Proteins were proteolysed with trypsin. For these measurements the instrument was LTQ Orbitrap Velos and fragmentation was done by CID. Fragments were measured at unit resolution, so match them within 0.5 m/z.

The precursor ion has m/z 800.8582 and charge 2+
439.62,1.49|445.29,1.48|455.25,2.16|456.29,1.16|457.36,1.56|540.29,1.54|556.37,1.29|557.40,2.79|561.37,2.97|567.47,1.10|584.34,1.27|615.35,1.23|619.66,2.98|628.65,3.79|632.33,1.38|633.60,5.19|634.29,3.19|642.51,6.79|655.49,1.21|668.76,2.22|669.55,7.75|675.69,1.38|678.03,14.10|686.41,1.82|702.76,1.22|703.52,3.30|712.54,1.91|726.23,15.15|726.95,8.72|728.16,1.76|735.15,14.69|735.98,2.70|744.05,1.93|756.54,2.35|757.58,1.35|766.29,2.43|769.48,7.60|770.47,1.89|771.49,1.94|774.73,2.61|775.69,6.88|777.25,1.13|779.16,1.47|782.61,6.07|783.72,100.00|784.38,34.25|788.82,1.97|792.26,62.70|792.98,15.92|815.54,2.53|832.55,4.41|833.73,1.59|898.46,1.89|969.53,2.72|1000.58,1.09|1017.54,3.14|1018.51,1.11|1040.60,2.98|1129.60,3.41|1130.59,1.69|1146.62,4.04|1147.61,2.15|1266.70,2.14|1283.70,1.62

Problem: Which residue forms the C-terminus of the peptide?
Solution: Asparagine, symbol N.

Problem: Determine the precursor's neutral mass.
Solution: Mass (neutral) 1599.702 Da, computed as (m/z − 1.00728) × 2.

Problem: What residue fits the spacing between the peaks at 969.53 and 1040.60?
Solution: The gap comes to 71.07. The residue that fits is alanine (A), residue mass 71.04.

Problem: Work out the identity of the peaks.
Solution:
455.25,y_4+
769.48,y_7+ +GQE
969.53,y_9+ +AE
1040.60,y_10+ +A
561.37,b_4+
703.52,b_6+ +AA
832.55,b_7+ +E
1017.54,b_9+ +GQ
1146.62,b_10+ +E
678.03,b_12++ +HA
735.15,b_13++ +N
815.54,b_7-NH3+
1129.60,b_10-NH3+
1266.70,b_11-NH3+
726.23,b_13-H2O++
792.26,precursor-H2O++
770.47,y_7+ iso1
833.73,b_7+ iso1
1018.51,b_9+ iso1
1130.59,b_10-NH3+ iso1
1147.61,b_10+ iso1

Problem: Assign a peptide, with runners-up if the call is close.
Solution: QRFEAAEGQEHANN
Match confidence: confident
Other contenders: n/a